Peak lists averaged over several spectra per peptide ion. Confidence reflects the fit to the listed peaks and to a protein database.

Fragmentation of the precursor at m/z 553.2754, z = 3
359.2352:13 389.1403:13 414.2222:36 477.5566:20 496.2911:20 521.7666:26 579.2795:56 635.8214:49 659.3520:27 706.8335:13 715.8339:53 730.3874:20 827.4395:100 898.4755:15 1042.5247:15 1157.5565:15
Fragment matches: y3 (359.2352) | int(C(+57.02)LD) (389.1403) | y7++ (414.2222) | y13+++ (477.5566) | y4 (496.2911) | y10++ (521.7666) | y11++ (579.2795) | y12++ (635.8214) | y5 (659.3520) | y13++ (715.8339) | y6 (730.3874) | y7 (827.4395) | y8 (898.4755) | y10 (1042.5247) | y11 (1157.5565)
Peptide matches:
  GAVC(+57.02)LDGSAPAYHLAR [high, 99%]
PTMs: carbamidomethylation on C4 | Chemical formula: C71H112N22O22S | Calculated monoisotopic mass: 1656.8042 Da | Explained intensity: 97%

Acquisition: The sample analysed here came from Zea mays. Dissociation method: CID.